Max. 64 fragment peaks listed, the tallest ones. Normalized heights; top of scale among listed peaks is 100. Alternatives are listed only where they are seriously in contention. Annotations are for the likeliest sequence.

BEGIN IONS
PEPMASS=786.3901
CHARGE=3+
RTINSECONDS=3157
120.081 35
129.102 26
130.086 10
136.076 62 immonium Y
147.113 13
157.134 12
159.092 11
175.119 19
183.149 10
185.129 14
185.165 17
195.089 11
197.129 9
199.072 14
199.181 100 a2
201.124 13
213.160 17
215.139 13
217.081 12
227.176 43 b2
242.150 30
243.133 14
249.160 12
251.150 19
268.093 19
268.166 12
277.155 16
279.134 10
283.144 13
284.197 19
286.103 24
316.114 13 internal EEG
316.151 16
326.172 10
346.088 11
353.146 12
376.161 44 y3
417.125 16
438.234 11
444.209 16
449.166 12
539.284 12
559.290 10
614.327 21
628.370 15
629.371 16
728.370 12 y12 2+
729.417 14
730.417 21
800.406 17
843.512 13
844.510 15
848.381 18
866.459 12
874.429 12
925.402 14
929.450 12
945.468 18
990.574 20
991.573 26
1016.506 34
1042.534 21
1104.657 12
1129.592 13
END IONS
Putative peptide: ILEEGMAASPEHIDVIYLHGY
How sure: 45%
Observed mass: 2356.148 Da

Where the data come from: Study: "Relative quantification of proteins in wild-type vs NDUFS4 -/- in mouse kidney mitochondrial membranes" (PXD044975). Derived from Mus musculus. Experimental condition: material: kidney mitochondrial membranes; genotype: wild type; health: healthy; time: age 4-5 weeks. The peptides come from proteins digested with trypsin. Fragment spectra were generated by HCD and measured on Q Exactive HF.